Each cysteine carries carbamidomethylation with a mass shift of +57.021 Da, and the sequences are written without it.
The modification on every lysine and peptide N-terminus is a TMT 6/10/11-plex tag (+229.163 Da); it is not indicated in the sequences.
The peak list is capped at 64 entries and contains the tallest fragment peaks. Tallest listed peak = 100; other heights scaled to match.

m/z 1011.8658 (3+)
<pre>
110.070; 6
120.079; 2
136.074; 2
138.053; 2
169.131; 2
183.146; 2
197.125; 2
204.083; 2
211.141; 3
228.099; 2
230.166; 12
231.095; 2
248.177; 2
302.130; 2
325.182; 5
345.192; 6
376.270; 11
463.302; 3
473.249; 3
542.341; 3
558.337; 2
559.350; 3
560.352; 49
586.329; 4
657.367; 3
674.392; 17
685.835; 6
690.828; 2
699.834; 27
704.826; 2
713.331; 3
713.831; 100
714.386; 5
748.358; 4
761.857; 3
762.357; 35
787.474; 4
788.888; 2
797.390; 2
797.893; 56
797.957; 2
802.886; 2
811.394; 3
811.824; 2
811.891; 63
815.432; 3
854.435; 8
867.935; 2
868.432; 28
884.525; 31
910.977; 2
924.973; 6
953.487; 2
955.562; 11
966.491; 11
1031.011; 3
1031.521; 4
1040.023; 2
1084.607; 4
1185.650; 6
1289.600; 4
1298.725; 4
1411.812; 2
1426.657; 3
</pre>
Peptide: DQLQTFS(-h2o)EEHPVLLTEAPLNPSK
Confidence in the match: toss-up, 60%
Other possibilities: DQLQTFSE(-h2o)EHPVLLTEAPLNPSK (long shot, 10%); DQLQTFSEE(-h2o)HPVLLTEAPLNPSK (long shot, 10%); something else (long shot, 20%)
Organism: Mus musculus
Marked peaks under the best match: 110.07 (imm(H)), 120.08 (imm(F)), 169.13 (internal PV-CO), 183.15 (internal PL-CO), 197.13 (internal PV), 211.14 (internal PL), 230.17 (whole tag), 231.10 (internal TE), 302.13 (internal TEA), 325.18 (internal PLN), 345.19 (b1), 376.27 (y1), 463.30 (y2), 473.25 (b2), 542.34 (y3-H2O), 558.34 (a3), 560.35 (y3), 586.33 (b3), 657.37 (y4-NH3), 674.39 (y4), 704.83 (b10-H2O++), 713.83 (b10++), 714.39 (b4), 762.36 (b11++), 787.47 (y5), 802.89 (b12-H2O++), 811.89 (b12++), 815.43 (b5), 868.43 (b13++), 884.53 (y6), 924.97 (b14++), 955.56 (y7), 966.49 (b15-H2O++), 1031.01 (b16-H2O++), 1031.52 (b7), 1040.02 (b16++), 1084.61 (y8), 1185.65 (y9), 1289.60 (b9), 1298.73 (y10), 1411.81 (y11), 1426.66 (b10)

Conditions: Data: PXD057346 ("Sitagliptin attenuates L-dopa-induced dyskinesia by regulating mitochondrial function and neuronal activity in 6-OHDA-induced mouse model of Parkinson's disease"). Sample: Mus musculus. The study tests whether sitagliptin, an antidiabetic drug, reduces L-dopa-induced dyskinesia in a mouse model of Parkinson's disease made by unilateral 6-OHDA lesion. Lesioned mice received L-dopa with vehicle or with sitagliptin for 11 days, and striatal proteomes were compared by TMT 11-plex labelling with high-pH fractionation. Sample details: run type: fraction series; material: striatum; mixed conditions: vehicle + L-dopa and sitagliptin + L-dopa; fraction: fraction 05. Peptides were produced with trypsin as the protease. These are HCD spectra acquired on Orbitrap Exploris 240.